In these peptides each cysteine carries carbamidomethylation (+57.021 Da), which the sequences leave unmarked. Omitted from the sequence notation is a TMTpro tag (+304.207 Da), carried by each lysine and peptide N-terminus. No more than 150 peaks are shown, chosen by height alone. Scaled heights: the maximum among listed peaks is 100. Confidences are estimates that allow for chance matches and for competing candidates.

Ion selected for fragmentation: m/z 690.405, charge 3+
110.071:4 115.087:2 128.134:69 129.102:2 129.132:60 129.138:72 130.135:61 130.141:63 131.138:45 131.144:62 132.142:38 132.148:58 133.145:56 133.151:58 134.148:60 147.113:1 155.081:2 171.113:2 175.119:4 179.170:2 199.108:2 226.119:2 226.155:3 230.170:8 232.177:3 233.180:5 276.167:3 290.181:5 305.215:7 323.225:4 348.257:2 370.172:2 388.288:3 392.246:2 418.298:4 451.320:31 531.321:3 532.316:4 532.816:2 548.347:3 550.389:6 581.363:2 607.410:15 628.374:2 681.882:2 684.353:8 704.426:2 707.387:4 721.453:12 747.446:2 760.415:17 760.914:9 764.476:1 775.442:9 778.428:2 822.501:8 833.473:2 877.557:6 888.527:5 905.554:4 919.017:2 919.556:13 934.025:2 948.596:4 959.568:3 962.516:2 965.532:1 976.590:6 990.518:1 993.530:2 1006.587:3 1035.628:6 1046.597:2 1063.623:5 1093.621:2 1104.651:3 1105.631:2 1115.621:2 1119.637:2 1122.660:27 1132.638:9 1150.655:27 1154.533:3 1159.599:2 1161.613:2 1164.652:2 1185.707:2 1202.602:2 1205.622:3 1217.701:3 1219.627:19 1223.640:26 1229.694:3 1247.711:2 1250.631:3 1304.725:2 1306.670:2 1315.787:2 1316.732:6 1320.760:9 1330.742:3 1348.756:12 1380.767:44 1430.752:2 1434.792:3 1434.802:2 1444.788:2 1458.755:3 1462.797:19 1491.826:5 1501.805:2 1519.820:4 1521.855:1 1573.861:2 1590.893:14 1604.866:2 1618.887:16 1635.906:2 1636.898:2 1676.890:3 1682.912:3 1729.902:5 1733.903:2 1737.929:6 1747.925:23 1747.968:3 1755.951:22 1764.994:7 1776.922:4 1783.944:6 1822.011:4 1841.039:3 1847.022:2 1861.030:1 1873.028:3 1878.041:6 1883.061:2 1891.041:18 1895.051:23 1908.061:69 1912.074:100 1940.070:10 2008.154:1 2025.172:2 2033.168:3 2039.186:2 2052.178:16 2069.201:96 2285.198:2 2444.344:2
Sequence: SRPFIASSPTNGVK (99%)
Modified residues: only the fixed ones | Calculated monoisotopic mass: 2068.1926 Da | Observed mass: 2068.193 Da
Fragment assignments:
ion	m/z
y1	451.320
y2	550.389
y3	607.410
y4	721.453
y5	822.501
y6	919.556
y7	1006.587
y8	1093.621
y9	1164.652
y12	1521.855
b1	392.246
b2	548.347
b5	905.554
b6	976.590
b7	1063.623
b7^2	532.316
b8	1150.655
b9	1247.711
b10	1348.756
b11	1462.797
b12	1519.820
b12^2	760.415
b13	1618.887
y4-NH3	704.426
b2-NH3	531.321
b3-NH3	628.374
b4-NH3	775.442
b5-NH3	888.527
b6-NH3	959.568
b7-NH3	1046.597
b8-H2O	1132.638
b9-H2O	1229.694
b10-H2O	1330.742
b11-H2O	1444.788
b12-H2O	1501.805
a5	877.557
a6	948.596
a7	1035.628
a8	1122.660
a10	1320.760
a11	1434.802
a12	1491.826
a13	1590.893
precursor	2069.201
int. PTNG	370.172
tag ion	305.215
tag reporter	128.134
tag reporter	129.132
tag reporter	129.138
tag reporter	130.135
tag reporter	130.141
tag reporter	131.138
tag reporter	131.144
tag reporter	132.142
tag reporter	132.148
tag reporter	133.145
tag reporter	133.151
tag reporter	134.148
b7^2+i	532.816
b12^2+i	760.914

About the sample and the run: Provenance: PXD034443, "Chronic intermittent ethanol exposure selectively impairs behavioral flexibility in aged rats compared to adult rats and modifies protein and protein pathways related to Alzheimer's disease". The biological material was derived from Rattus norvegicus. Conditions of this sample: material: hippocampus; time: aged (70 weeks old at start); tmt mix: ethanol gavage and water gavage rats; fraction: 15. The protease used was trypsin. Run on Q Exactive HF.